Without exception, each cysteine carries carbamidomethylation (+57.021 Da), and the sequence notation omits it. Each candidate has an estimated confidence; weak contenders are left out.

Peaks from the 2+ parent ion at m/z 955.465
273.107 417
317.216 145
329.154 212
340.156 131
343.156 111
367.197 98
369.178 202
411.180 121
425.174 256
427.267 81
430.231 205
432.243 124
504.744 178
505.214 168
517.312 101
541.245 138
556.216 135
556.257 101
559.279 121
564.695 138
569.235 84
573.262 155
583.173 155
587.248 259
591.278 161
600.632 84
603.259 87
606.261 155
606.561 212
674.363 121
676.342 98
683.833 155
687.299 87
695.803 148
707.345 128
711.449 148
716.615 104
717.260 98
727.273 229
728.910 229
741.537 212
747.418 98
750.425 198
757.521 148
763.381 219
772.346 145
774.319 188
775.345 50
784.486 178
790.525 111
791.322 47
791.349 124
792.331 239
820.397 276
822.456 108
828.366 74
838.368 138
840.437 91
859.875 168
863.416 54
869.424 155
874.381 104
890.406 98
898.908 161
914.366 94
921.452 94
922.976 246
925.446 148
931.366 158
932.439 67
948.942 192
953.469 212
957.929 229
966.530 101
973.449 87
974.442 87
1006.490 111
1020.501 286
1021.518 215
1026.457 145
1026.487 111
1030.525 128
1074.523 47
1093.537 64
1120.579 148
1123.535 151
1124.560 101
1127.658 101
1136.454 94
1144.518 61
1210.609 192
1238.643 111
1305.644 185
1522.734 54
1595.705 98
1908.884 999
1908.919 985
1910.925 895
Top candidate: GTMVDTWVTVGSCAQIGK
Reliability: 90%
Modified residues: only the fixed ones | Molecular formula: C81H132N22O27S2 | Share of listed intensity explained: 11% | Backbone bonds with an ion: 7 of 17 | Measured neutral mass: 1908.915 Da | Peptide ends: one end was not made by the enzyme | Residues the ladder does not order: G1-T6, T9-V10, C13-Q15, I16-K18
Ion assignments: 1020.501 y10, 820.397 y8, 587.248 b6-H2O, 763.381 y7, 1305.644 y12, 317.216 y3, 791.349 b7, 676.342 y6, 890.406 b8, 973.449 b9-H2O, 427.267 y4-H2O

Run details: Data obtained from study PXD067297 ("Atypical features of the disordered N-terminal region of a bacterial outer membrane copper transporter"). Organism: Caulobacter vibrioides NA1000. Recorded for this sample: strain: NA1000; medium: PYE. Proteolysis: trypsin. Instrument: timsTOF Pro.